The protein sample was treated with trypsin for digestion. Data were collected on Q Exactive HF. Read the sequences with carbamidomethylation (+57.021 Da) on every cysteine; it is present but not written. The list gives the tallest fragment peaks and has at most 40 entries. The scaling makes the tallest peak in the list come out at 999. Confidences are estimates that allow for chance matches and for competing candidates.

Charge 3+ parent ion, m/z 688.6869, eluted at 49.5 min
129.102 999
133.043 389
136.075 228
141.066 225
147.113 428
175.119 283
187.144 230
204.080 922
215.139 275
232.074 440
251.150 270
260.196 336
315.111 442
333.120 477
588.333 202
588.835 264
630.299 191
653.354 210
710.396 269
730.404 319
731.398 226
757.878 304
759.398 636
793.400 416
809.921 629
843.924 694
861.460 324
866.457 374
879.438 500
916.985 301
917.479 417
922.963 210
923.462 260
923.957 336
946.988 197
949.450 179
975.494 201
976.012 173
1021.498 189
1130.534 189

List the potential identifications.
CATITPDEQRVEEFKLK
Confidence in the match: 0.99

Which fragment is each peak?
129.102	y1-H2O
133.043	a1
147.113	y1
187.144	internal TI-CO
204.080	a2
215.139	internal TI
232.074	b2
260.196	y2
315.111	b3-H2O
333.120	b3
588.835	y9++
653.354	y10++
759.398	y12++
809.921	y13++
866.457	y14++
916.985	y15++
917.479	y15++ 13C

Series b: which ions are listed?
b2 and b3.

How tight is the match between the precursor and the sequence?
Calculation gives m/z 688.6859, hence an error of +1.5 ppm.